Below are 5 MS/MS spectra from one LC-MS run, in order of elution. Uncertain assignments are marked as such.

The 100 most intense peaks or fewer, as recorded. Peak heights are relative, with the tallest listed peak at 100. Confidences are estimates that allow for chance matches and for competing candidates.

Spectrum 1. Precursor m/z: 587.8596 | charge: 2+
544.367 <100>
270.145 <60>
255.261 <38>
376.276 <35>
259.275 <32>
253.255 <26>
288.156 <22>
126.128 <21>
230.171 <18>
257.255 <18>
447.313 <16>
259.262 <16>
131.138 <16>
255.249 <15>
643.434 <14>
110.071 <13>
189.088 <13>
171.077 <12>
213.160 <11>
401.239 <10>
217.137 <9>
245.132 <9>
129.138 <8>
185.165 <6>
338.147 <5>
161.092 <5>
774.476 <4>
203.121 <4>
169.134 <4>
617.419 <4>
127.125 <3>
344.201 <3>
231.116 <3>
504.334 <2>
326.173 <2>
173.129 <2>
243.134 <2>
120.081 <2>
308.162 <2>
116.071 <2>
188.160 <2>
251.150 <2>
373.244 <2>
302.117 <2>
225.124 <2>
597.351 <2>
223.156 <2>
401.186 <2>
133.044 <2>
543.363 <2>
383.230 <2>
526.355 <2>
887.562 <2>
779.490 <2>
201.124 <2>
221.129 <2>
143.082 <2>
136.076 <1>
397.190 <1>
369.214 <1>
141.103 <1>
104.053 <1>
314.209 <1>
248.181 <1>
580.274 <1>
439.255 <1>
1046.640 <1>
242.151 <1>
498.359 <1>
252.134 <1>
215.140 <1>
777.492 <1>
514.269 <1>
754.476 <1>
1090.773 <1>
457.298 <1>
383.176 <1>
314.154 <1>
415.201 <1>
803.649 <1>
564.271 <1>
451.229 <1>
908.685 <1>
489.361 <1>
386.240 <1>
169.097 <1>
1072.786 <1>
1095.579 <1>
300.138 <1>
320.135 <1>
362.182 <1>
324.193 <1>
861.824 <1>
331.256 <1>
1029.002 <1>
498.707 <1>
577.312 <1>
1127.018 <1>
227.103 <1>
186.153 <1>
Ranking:
  STVLMVPAK(tmt) | 99%
Intensity explained: 63%
Residues whose order the peaks leave open: S1-T2
Marked peaks: 104.053 imm M; 126.128 reporter; 127.125 reporter; 129.138 reporter; 131.138 reporter; 141.103 PA-CO internal; 161.092 a2; 169.097 PA internal; 171.077 b2-H2O; 173.129 TV-CO internal; 185.165 VL-CO internal; 189.088 b2; 201.124 TV internal; 203.121 MV-CO internal; 213.160 VL internal; 217.137 LM-CO internal; 230.171 tag ion; 231.116 MV internal; 245.132 LM internal; 270.145 b3-H2O; 288.156 b3; 314.209 TVL internal; 344.201 VLM internal; 373.244 a4; 376.276 y1; 383.230 b4-H2O; 401.239 b4; 447.313 y2; 514.269 b5-H2O; 526.355 y3-H2O; 544.367 y3; 643.434 y4; 774.476 y5; 887.562 y6

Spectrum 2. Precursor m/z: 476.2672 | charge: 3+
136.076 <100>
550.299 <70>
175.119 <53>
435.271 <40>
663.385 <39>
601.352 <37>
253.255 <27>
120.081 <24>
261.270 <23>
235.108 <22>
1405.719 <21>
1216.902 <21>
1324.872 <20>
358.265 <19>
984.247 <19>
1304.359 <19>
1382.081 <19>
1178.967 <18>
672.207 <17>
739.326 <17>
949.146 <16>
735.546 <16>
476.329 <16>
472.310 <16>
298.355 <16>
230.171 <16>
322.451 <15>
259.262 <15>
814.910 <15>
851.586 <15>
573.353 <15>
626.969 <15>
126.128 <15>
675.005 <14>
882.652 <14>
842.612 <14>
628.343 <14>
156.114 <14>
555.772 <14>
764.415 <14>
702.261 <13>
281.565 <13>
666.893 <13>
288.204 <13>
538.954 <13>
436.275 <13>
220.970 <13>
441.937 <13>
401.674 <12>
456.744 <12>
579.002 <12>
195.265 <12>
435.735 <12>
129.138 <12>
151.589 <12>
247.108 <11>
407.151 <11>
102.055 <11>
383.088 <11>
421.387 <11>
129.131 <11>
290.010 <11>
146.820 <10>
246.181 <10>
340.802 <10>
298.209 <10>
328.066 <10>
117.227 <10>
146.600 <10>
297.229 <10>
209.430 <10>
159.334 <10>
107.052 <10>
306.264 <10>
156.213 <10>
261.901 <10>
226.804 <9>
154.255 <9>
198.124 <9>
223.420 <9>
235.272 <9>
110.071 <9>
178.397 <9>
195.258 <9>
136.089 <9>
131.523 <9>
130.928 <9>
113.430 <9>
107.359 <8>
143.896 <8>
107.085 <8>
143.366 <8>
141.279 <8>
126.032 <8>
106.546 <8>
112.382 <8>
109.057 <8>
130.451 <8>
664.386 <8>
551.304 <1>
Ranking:
  K(tmt)NEYLDFLR | 95%
Intensity explained: 33%
Residues whose order the peaks leave open: K1-N2
Marked peaks: 102.055 imm E; 120.081 imm F; 126.128 reporter; 129.131 reporter; 129.138 reporter; 136.076 imm Y; 175.119 y1; 230.171 tag ion; 288.204 y2; 435.271 y3; 436.275 y3 isotope; 472.310 b2; 550.299 y4; 551.304 y4 isotope; 573.353 a3; 601.352 b3; 663.385 y5; 664.386 y5 isotope; 764.415 b4

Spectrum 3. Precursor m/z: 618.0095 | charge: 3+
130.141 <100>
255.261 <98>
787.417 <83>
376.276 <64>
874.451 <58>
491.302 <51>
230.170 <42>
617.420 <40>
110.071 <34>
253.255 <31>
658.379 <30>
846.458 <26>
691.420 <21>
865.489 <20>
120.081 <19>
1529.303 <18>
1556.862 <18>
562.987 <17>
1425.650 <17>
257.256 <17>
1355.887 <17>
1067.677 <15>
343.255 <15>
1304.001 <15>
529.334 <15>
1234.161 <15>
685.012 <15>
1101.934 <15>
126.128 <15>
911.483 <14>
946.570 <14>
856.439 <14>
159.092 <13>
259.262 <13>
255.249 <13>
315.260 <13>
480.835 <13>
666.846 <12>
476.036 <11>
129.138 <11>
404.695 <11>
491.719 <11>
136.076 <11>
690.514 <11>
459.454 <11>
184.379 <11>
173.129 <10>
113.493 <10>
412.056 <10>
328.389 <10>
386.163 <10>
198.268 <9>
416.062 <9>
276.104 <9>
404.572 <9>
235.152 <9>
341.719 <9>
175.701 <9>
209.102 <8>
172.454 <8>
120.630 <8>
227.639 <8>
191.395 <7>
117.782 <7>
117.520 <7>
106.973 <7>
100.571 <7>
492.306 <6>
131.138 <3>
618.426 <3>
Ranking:
  (tmt)-LWEESVSTSLDK(tmt) | 60%
  (tmt)-LWEESISSSLDK(tmt) | 30%
The evidence is split between these peptides.
Marked peaks (first sequence): 126.128 reporter; 129.138 reporter; 130.141 reporter; 131.138 reporter; 159.092 imm W; 230.170 tag ion; 315.260 a1; 343.255 b1; 376.276 y1; 491.302 y2; 492.306 y2 isotope; 529.334 b2; 658.379 b3; 691.420 y4; 787.417 b4; 846.458 a5; 856.439 b5-H2O; 874.451 b5

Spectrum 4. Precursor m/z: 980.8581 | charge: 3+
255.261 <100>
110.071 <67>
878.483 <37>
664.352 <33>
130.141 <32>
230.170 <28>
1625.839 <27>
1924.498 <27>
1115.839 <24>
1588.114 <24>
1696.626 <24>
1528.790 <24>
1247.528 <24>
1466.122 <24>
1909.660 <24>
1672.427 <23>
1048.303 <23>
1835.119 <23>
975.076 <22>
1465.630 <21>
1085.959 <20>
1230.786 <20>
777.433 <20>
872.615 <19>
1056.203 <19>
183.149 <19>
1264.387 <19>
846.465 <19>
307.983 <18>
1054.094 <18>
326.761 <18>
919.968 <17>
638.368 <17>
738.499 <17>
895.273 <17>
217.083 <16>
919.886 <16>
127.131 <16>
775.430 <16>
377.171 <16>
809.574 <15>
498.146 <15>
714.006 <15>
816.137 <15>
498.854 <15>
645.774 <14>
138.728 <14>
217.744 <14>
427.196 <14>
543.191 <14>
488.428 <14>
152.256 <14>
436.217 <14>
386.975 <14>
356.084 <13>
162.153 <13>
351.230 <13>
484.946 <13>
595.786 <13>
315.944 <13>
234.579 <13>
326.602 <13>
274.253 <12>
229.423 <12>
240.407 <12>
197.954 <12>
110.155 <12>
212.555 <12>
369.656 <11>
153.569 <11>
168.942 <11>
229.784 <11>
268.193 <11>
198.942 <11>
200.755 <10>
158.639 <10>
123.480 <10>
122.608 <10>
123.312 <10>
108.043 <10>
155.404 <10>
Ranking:
  (tmt)-FSAELTHPIENIAAEEIAHFDK(tmt) | 80%
Marked peaks: 110.071 imm H; 127.131 reporter; 130.141 reporter; 230.170 tag ion; 638.368 y3; 664.352 b4; 775.430 y4; 777.433 b5; 846.465 y5; 878.483 b6

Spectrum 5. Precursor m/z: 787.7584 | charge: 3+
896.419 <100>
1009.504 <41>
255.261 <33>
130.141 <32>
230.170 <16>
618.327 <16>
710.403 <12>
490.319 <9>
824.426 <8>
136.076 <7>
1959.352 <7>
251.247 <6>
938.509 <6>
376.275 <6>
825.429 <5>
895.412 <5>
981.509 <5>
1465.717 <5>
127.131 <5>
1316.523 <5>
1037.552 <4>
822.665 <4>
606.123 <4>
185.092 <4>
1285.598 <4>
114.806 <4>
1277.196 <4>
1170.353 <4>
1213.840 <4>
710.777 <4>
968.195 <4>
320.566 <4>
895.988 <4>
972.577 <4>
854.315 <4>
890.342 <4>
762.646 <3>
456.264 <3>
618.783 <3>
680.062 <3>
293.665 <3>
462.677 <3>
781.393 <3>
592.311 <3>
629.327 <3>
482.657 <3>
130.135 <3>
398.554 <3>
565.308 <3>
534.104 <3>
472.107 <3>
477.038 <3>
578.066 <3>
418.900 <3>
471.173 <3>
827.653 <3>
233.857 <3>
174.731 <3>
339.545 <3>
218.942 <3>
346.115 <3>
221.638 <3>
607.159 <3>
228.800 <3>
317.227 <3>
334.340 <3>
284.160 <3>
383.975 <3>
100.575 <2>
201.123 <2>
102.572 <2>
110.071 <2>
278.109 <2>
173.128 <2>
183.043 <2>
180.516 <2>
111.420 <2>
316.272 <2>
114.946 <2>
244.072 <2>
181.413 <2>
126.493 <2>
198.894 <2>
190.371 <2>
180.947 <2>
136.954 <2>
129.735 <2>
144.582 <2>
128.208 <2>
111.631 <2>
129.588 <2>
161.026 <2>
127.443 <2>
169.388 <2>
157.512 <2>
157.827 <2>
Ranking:
  (tmt)-SATEYDIITTVLN(deam)GYNK(tmt) | 70%
Marked peaks: 127.131 reporter; 130.135 reporter; 130.141 reporter; 136.076 imm Y; 173.128 TV-CO internal; 201.123 TV internal; 230.170 tag ion; 376.275 y1; 490.319 y2; 618.327 b4; 710.403 y4; 781.393 b5; 896.419 b6; 938.509 y6; 981.509 a7; 1009.504 b7

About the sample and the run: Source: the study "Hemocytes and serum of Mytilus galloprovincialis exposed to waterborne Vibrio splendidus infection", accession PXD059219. Organism of origin: Mytilus galloprovincialis. The protein sample was treated with trypsin for digestion. Analysis was carried out on LTQ Orbitrap Elite.